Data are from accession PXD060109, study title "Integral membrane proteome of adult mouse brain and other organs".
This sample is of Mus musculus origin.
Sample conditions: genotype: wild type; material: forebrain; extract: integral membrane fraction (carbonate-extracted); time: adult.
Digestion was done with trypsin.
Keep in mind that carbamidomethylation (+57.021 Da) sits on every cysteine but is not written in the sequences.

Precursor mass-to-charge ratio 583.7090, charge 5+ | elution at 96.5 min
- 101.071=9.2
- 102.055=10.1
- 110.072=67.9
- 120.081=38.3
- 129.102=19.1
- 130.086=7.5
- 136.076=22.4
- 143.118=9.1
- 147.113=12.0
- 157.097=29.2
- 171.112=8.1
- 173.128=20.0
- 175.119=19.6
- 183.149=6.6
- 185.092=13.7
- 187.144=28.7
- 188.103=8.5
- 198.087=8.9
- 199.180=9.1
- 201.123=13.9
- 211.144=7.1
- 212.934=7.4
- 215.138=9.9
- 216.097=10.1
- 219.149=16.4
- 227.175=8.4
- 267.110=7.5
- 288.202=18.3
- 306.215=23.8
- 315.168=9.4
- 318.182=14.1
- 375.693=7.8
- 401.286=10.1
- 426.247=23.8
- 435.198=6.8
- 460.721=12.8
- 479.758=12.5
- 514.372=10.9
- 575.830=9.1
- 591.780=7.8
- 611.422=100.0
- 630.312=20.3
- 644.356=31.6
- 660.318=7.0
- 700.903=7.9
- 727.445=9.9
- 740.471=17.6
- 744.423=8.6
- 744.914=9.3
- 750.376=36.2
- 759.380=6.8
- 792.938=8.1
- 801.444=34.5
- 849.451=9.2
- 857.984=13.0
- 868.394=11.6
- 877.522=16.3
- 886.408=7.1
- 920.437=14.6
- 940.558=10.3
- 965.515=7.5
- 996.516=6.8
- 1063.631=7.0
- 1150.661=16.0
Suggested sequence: SPFNHTTTVNTINSIHSSVHEPLLIR (prob. 0.99)
Modifications: none
Chemical formula: C128H204N38O40
Precursor error: -0.4 ppm
Matched intensity: 69%
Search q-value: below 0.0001
Protein: Leucine-rich repeat-containing protein 4C (Lrrc4c, Q8C031)
Location: 603-628
Residues whose order the peaks leave open: S1-P2, F3-T8, N10-T11, S18-V19
Peaks accounted for: y1+ +R (175.119), y2+ +I (288.202), y3+ +L (401.286), y4+ +L (514.372), y5+ +P (611.422), y5++ (306.215), y6+ +E (740.471), y7+ +H (877.522), y9+ +SV (1063.631), y10+ +S (1150.661), y10++ (575.830), y11++ +H (644.356), y12++ +I (700.903), y13++ +S (744.423), y14++ +N (801.444), y15++ +I (857.984), y17++ +NT (965.515), b2+ +SP (185.092), b8+ (886.408), y14-NH3++ (792.938), b8-H2O+ (868.394), b8-NH3++ (435.198), b11-H2O++ (591.780), a2+ (157.097), int(TV-CO) (173.128), int(PL-CO) (183.149), int(TI-CO) (187.144), int(NT-CO) (188.103), int(NT-H2O) (198.087), int(LL-CO) (199.180), int(TV) (201.123), int(PL) (211.144), int(TI) (215.138), int(NT) (216.097), int(LL) (227.175), int(HE) (267.110), int(TVN) (315.168), immonium E (102.055), immonium H (110.072), immonium F (120.081)
Likely also present: AVFVPDIYSR, 2+, precursor 583.81. Ions: b2+ (171.112), b3+ (318.182), y6+ (750.376), y7+ (849.451), y8+ (996.516)